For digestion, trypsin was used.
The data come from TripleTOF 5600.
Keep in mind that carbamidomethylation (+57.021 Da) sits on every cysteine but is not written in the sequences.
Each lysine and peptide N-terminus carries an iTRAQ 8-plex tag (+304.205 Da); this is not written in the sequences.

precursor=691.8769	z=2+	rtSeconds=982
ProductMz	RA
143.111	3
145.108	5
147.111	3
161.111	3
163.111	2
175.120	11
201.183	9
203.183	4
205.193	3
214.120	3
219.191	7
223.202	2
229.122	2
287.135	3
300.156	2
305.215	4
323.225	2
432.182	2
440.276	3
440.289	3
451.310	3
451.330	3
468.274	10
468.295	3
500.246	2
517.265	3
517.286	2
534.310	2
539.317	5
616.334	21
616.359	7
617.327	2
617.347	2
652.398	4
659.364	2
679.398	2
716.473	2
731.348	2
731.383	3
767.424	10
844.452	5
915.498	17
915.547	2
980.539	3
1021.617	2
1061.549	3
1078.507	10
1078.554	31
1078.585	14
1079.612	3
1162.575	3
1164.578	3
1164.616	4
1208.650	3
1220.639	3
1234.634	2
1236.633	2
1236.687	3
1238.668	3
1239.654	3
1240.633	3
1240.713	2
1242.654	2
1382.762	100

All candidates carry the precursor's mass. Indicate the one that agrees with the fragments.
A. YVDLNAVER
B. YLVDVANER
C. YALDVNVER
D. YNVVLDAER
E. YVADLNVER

The peptide is YALDVNVER (C). Count the b and y ions that match: 6 for A, 5 for B, 12 for C, 5 for D and 7 for E.

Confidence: high, 99%
Peak assignments:
175.120 → y1+
287.135 → y2-NH3+
300.156 → y5-NH3++
305.215 → cleaved tag
440.276 → a1+
468.274 → b1+
500.246 → y4-NH3+
517.265 → y4+
539.317 → b2+
616.334 → y5+
652.398 → b3+
767.424 → b4+
844.452 → y7+
915.498 → y8+
980.539 → b6+
1079.612 → b7+
1208.650 → b8+
1382.762 → p+